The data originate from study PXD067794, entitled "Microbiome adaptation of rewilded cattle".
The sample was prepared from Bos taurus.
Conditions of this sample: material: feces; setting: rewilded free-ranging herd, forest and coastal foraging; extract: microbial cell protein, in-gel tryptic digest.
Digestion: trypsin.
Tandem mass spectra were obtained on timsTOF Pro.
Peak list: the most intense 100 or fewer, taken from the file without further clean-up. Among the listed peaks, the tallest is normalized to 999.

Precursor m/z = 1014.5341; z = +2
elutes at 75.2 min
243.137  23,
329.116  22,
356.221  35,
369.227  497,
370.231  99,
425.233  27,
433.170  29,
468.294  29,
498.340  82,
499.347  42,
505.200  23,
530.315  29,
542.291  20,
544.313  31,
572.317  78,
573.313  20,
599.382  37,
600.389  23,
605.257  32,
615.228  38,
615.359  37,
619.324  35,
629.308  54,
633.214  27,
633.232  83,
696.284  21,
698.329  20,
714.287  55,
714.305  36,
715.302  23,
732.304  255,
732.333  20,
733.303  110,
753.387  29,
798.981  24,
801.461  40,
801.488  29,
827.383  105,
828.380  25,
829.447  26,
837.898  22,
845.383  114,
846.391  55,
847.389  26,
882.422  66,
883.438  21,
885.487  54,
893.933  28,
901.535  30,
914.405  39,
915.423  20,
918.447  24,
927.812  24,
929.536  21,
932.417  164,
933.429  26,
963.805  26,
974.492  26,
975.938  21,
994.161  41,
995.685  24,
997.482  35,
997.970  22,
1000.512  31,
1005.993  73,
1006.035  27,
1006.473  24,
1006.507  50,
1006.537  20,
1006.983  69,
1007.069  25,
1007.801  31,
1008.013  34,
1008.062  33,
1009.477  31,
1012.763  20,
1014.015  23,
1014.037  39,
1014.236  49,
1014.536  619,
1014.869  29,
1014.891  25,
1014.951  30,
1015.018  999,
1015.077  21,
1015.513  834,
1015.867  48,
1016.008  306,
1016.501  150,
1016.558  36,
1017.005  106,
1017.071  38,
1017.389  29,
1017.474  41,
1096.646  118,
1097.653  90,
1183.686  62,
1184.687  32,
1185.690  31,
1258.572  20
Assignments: 369.227 is y3; 468.294 is y4; 615.359 is y5; 801.461 is y7; 1096.646 is y10; 1183.686 is y11; 633.232 is b6; 732.304 is b7; 845.383 is b8; 932.417 is b9; 615.228 is b6-H2O; 714.287 is b7-H2O; 827.383 is b8-H2O; 914.405 is b9-H2O; 1006.035 is p-NH3^2; 1014.536 is p^2; 370.231 is y3 13C; 733.303 is b7 13C; 828.380 is b8-H2O 13C; 846.391 is b8 13C; 847.389 is b8 13C2; 933.429 is b9 13C; 1006.537 is p-NH3^2 13C; 1097.653 is y10 13C; 1184.687 is y11 13C; 1185.690 is y11 13C2
Potential peptides:
1) SESEAEVLSPVVSVFVPPR, probability 90%
Mods: none
Elemental formula: C91H146N22O30
Intensity explained: 38%
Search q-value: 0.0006
Protein: Ig mu chain C region (A0A3Q1M032)
Protein positions: 154-172
Species: Bos taurus
Measured neutral mass: 2027.054 Da